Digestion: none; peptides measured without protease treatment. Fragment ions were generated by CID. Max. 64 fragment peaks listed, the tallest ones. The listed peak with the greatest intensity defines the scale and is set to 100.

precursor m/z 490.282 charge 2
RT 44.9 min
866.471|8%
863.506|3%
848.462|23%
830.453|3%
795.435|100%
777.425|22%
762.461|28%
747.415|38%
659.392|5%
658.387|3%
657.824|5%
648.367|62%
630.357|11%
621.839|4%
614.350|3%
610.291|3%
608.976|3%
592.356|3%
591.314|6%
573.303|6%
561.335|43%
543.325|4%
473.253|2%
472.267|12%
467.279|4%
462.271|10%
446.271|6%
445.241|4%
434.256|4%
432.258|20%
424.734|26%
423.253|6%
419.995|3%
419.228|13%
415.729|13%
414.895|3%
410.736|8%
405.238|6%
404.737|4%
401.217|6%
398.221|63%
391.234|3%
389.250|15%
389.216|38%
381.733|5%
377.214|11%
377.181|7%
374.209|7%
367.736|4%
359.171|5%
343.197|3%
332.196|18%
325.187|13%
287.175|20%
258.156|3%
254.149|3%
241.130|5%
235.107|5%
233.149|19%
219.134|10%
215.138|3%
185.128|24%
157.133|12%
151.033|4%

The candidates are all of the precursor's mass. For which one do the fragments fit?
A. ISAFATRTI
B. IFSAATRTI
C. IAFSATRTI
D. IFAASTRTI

Candidate C. Matched b and y ions: 10 for A, 10 for B, 15 for C and 10 for D.

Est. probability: 99%
Fragment matches: 795.435 [y7+]; 398.221 [y7++]; 648.367 [y6+]; 561.335 [y5+]; 389.216 [y7-H2O++]; 747.415 [b7+]; 424.734 [b8++]; 185.128 [b2+]; 848.462 [b8+]; 777.425 [y7-H2O+]; 233.149 [y2+]; 332.196 [b3+]; 389.250 [y3+]; 419.228 [b4+]; 415.729 [b8-H2O++]; 157.133 [a2+]; 630.357 [y6-H2O+]; 866.471 [y8+]; 377.181 [internal AFSA]; 374.209 [b7++]; 573.303 [b6-H2O+]; 401.217 [b4-H2O+]; 591.314 [b6+]; 235.107 [internal FS]; 543.325 [y5-H2O+]; 215.138 [y2-H2O+]; 830.453 [b8-H2O+]; 391.234 [a4+]; 258.156 [internal TR]